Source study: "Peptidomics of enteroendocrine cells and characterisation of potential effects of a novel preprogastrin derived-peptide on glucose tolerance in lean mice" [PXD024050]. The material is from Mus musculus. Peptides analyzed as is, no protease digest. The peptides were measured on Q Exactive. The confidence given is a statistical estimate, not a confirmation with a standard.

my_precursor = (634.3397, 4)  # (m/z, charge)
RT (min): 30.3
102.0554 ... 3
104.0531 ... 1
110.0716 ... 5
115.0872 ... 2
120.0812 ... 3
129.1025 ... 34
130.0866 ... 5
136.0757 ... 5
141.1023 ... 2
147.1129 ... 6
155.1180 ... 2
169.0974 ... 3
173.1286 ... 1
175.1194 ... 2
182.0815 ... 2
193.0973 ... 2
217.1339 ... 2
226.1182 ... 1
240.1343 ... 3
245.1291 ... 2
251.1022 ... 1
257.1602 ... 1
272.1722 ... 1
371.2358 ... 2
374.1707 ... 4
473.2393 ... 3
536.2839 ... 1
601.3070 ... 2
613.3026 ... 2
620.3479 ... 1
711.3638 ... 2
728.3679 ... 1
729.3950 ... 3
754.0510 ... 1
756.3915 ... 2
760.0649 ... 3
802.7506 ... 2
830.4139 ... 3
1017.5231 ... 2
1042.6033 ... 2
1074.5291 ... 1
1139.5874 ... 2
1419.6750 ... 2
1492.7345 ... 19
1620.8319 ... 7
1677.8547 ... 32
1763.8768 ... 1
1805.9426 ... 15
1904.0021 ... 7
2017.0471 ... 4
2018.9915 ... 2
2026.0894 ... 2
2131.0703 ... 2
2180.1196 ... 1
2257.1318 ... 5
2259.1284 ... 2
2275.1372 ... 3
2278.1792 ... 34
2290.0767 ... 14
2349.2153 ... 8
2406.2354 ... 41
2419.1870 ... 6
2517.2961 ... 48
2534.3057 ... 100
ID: KGAPFEVKGKGVC(cam)RAQTMANSGIK (0.99)
PTMs: carbamidomethylation on C13
Formula: C108H184N34O32S2
Monoisotopic mass: 2533.3257 Da
Share of listed intensity explained: 53%
Bond coverage: 12 of 23
Measured neutral mass: 2533.330 Da
Order not fixed by the main ion series: P4-F5, E6-V7, G11-A19, S21-G22
Annotation:
102.0554 ... 3 imm E
104.0531 ... 1 imm M
110.0716 ... 5 ?
115.0872 ... 2 ?
120.0812 ... 3 imm F
129.1025 ... 34 y(1)-H2O+
130.0866 ... 5 y(1)-NH3+
136.0757 ... 5 ?
141.1023 ... 2 ?
147.1129 ... 6 y(1)+
155.1180 ... 2 ?
169.0974 ... 3 b(2)-NH3+
173.1286 ... 1 ?
175.1194 ... 2 ?
182.0815 ... 2 ?
193.0973 ... 2 ?
217.1339 ... 2 int(PF-CO)
226.1182 ... 1 int(GAP)
240.1343 ... 3 b(3)-NH3+
245.1291 ... 2 int(PF)
251.1022 ... 1 ?
257.1602 ... 1 b(3)+
272.1722 ... 1 ?
371.2358 ... 2 ?
374.1707 ... 4 int(PFE)
473.2393 ... 3 int(PFEV)
536.2839 ... 1 ?
601.3070 ... 2 ?
613.3026 ... 2 b(6)-NH3+
620.3479 ... 1 ?
711.3638 ... 2 ?
728.3679 ... 1 ?
729.3950 ... 3 b(7)+
754.0510 ... 1 ?
756.3915 ... 2 ?
760.0649 ... 3 y(21)+++
802.7506 ... 2 y(23)+++
830.4139 ... 3 ?
1017.5231 ... 2 y(19)++
1042.6033 ... 2 b(10)+
1074.5291 ... 1 ?
1139.5874 ... 2 y(21)++
1419.6750 ... 2 ?
1492.7345 ... 19 y(14)+
1620.8319 ... 7 y(15)+
1677.8547 ... 32 y(16)+
1763.8768 ... 1 ?
1805.9426 ... 15 y(17)+
1904.0021 ... 7 ?
2017.0471 ... 4 b(19)+
2018.9915 ... 2 ?
2026.0894 ... 2 ?
2131.0703 ... 2 b(20)+
2180.1196 ... 1 ?
2257.1318 ... 5 b(22)-H2O+
2259.1284 ... 2 ?
2275.1372 ... 3 b(22)+
2278.1792 ... 34 y(21)+
2290.0767 ... 14 ?
2349.2153 ... 8 y(22)+
2406.2354 ... 41 y(23)+
2419.1870 ... 6 ?
2517.2961 ... 48 ?
2534.3057 ... 100 ?